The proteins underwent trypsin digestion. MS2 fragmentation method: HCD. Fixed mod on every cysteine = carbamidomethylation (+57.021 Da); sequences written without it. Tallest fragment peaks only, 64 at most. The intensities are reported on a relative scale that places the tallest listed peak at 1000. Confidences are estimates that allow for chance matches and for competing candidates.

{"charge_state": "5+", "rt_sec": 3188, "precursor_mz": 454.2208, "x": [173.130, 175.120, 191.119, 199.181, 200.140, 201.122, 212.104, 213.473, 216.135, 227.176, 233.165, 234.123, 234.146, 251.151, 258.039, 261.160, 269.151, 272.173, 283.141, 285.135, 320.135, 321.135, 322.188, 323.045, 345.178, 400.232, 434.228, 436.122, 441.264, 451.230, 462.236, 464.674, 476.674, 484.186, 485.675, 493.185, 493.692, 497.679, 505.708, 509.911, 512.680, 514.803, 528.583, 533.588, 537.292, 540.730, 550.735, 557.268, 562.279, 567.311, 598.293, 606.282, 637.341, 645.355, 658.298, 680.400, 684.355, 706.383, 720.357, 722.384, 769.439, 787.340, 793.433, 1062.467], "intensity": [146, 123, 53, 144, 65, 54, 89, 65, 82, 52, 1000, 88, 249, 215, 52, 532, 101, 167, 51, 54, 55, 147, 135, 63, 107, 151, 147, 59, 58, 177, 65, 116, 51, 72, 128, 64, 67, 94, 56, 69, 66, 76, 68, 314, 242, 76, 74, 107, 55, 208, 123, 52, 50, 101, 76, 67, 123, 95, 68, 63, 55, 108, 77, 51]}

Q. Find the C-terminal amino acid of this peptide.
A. Arginine [R].

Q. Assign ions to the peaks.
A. [(175.120, "y1"), (251.151, "b2"), (269.151, "y4^2+"), (272.173, "y2"), (322.188, "b3"), (400.232, "y3"), (451.230, "b4"), (462.236, "y7-H2O^2+"), (509.911, "y11^3+"), (528.583, "b13^3+"), (533.588, "y12^3+"), (537.292, "y4"), (557.268, "y13^3+"), (598.293, "b5"), (606.282, "y14^3+"), (684.355, "y5")]

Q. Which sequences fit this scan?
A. LHAEFAAERDWEQFHQPR, probability 99%